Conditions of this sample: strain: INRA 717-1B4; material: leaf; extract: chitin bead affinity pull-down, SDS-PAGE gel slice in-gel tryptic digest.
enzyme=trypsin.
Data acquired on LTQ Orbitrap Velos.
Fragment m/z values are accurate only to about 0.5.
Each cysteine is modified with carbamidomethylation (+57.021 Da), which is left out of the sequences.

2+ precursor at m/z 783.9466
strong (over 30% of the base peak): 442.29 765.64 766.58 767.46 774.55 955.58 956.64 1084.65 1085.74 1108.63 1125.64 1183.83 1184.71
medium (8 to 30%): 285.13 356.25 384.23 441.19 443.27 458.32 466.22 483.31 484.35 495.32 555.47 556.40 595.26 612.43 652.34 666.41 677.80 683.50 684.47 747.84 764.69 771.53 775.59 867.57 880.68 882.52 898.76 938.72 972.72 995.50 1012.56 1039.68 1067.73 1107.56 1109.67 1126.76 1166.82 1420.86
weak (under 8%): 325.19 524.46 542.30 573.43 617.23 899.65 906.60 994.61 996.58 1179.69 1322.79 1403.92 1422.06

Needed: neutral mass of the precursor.
It comes to 1565.879 Da, via (m/z − 1.00728) × 2.

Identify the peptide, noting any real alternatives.
LGNVVEGNTQLPVVK [secure]

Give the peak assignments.
285.13 is b3; 356.25 is a4; 384.23 is b4; 442.29 is y4; 443.27 is y4 iso1; 466.22 is b5-NH3; 483.31 is b5; 555.47 is y5; 595.26 is b6-NH3; 612.43 is b6; 652.34 is b7-NH3; 666.41 is y6-NH3; 683.50 is y6; 774.55 is precursor-H2O²⁺; 955.58 is y9; 956.64 is y9 iso1; 994.61 is b10-H2O; 995.50 is b10-NH3; 996.58 is b10-NH3 iso1; 1012.56 is b10; 1084.65 is y10; 1085.74 is y10 iso1; 1107.56 is b11-H2O; 1108.63 is b11-NH3; 1109.67 is b11-NH3 iso1; 1125.64 is b11; 1126.76 is b11 iso1; 1183.83 is y11; 1184.71 is y11 iso1; 1403.92 is b14-NH3; 1420.86 is b14; 1422.06 is b14 iso1

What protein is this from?
Uncharacterized protein (POPTR_001G072800, B9GMY2, Populus trichocarpa), residues 372 to 386; it is shared, with other genes numbering 2.

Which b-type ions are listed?
b3, b4, b5, b6, b10, b11 and b14.

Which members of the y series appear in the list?
y4, y5, y6, y9, y10 and y11.